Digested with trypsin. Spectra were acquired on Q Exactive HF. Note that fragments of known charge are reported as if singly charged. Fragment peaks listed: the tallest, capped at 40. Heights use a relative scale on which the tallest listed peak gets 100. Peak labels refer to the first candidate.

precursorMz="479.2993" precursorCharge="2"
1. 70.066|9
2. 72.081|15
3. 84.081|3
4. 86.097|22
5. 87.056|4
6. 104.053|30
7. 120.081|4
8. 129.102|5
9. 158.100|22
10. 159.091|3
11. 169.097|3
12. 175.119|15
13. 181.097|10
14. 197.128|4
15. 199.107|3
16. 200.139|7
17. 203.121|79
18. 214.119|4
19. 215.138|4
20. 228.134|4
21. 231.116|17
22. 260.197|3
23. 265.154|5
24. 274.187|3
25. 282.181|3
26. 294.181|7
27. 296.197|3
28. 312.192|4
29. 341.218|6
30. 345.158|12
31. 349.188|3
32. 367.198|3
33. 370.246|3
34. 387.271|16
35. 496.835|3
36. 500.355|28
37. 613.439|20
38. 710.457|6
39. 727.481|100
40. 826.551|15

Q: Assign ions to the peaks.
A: {"72.081": "immonium V", "86.097": "immonium L/I", "87.056": "immonium N", "104.053": "immonium M", "175.119": "y1", "200.139": "NL-CO internal", "203.121": "a2", "214.119": "VN internal", "228.134": "NL internal", "231.116": "b2", "274.187": "y2", "341.218": "NLL internal", "345.158": "b3", "370.246": "y3-NH3", "387.271": "y3", "500.355": "y4", "613.439": "y5", "710.457": "y6-NH3", "727.481": "y6", "826.551": "y7"}

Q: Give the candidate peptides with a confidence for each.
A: MVNLLLVR (secure, 99%)

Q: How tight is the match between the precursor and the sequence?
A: A theoretical m/z of 479.2993 puts the error at -0.1 ppm.

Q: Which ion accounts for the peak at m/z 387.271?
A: m/z 387.271 = y3; the last 3 residues (LVR), charge 1+.

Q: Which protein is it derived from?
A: Ammonia-monooxygenase subunit A (amoA, F4N9Y5), residues 140 to 147.